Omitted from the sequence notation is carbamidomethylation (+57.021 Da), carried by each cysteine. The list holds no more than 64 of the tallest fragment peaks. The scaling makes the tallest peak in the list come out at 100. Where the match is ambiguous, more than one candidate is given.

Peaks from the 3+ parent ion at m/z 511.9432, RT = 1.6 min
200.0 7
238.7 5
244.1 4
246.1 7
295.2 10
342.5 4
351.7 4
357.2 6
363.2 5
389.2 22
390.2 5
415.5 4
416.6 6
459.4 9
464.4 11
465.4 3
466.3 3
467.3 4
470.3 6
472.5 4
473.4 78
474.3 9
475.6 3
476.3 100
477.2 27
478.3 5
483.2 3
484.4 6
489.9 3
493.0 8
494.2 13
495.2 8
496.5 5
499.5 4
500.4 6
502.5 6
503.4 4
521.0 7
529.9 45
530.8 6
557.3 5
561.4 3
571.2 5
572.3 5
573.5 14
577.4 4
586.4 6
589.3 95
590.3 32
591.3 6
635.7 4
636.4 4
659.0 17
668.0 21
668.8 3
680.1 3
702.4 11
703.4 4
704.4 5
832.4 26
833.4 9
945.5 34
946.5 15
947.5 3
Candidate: AQYLIDQLLSE[Methyl]AR
Confidence: 90%
PTMs: methylation on E11
Formula: C68H112N18O22
Calculated monoisotopic mass: 1532.8199 Da
Explained intensity: 66%
Bond coverage: 6 of 12
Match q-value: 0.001
Peak labels:
476.3 y_4 or b_4
589.3 y_5 or b_5
473.4 y_8 2+ or b_8 2+
529.9 y_9 2+ or b_9 2+
945.5 y_8 or b_8
832.4 b_7
389.2 y_3
668.0 y_11 2+
659.0 y_11-H2O 2+
573.5 b_10 2+
702.4 y_6
464.4 b_8-H2O 2+ or y_8-H2O 2+
295.2 y_5 2+ or b_5 2+
833.4 b_7 iso1
246.1 y_2
200.0 b_2
586.4 y_10 2+
363.2 b_3
390.2 y_3 iso1
704.4 b_6
351.7 y_6 2+
703.4 y_6 iso1

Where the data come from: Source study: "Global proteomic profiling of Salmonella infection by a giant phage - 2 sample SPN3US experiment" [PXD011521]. The enzyme used for digestion was trypsin. Which instrument? LTQ Orbitrap Velos. Fragment m/z values are accurate only to about 0.5.